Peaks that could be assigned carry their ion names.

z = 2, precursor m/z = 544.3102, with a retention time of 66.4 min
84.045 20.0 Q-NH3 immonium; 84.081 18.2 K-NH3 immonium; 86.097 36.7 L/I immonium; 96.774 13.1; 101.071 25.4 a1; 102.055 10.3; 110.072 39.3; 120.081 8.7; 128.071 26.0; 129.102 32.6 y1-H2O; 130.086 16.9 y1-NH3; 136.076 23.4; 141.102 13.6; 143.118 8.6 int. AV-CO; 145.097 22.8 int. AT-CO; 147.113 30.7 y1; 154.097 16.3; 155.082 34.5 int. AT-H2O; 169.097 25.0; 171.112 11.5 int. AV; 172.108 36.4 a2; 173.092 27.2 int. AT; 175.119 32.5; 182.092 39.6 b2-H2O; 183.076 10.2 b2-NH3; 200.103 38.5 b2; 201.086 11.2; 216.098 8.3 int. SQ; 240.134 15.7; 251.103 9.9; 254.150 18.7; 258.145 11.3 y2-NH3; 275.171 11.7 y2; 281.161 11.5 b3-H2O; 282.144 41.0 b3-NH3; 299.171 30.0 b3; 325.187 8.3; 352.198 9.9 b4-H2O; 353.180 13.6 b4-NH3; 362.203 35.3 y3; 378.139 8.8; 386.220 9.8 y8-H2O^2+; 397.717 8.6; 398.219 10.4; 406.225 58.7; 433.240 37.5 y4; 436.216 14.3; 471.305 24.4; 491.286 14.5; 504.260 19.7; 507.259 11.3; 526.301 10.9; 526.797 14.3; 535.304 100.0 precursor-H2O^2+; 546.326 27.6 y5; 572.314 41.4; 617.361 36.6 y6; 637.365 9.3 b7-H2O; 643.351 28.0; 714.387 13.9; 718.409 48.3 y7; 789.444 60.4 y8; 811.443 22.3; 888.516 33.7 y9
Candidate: QAVATAIASQK
P(correct): 99%
Next best: n/a
Modifications: none
Formula: C46H82N14O16
Precursor error: +2.3 ppm
Intensity explained: 62%
Bonds covered: 9 of 10
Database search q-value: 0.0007
Observed mass: 1086.606 Da
Order not fixed by the main ion series: Q1-A2

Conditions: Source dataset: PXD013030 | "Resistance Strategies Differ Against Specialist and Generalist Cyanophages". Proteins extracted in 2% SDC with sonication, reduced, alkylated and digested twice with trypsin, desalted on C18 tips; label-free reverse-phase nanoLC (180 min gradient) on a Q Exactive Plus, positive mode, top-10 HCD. Conditions of this sample: organism: Synechococcus; treatment: cyanophage infection. The enzyme used for digestion was trypsin. Fragmentation was done with HCD.